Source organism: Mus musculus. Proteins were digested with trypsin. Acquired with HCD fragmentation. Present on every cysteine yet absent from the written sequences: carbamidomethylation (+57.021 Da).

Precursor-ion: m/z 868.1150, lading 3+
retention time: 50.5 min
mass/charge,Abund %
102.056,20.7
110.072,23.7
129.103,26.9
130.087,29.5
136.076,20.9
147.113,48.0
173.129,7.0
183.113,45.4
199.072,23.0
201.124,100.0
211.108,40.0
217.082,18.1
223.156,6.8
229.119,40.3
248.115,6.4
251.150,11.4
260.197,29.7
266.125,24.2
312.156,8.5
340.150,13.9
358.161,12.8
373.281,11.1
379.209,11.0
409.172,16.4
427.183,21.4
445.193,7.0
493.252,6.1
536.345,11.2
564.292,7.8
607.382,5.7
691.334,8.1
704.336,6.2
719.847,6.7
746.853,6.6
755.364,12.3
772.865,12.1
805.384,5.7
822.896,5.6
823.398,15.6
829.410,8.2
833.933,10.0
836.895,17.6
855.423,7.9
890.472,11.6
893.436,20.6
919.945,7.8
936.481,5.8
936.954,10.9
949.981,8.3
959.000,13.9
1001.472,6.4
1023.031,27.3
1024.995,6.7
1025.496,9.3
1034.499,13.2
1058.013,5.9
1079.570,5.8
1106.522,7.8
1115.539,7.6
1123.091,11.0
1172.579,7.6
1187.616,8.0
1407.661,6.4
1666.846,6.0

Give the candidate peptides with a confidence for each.
EVESIGAHLNAYSTREHTAYLIK [99%]

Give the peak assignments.
102.056 -> a1, 110.072 -> immonium H, 129.103 -> y1-H2O, 130.087 -> y1-NH3, 136.076 -> immonium Y, 147.113 -> y1, 199.072 -> ES-H2O internal, 201.124 -> a2, 211.108 -> b2-H2O, 217.082 -> ES internal, 223.156 -> HL-CO internal, 229.119 -> b2, 251.150 -> HL internal, 260.197 -> y2, 266.125 -> GAH internal, 340.150 -> b3-H2O, 358.161 -> b3, 373.281 -> y3, 379.209 -> IGAH internal, 427.183 -> b4-H2O, 445.193 -> b4, 536.345 -> y4, 607.382 -> y5, 805.384 -> b8-H2O, 823.398 -> b8, 833.933 -> y14^2+, 890.472 -> y15^2+, 936.481 -> b9, 959.000 -> y16^2+, 1023.031 -> y18^2+, 1024.995 -> b19-H2O^2+, 1025.496 -> b19-H2O^2+ isotope, 1079.570 -> y19^2+, 1106.522 -> b20-H2O^2+, 1115.539 -> b20^2+, 1123.091 -> y20^2+, 1187.616 -> y21^2+, 1666.846 -> y14

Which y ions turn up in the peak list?
y1, y2, y3, y4, y5, y14, y15, y16, y18, y19, y20 and y21.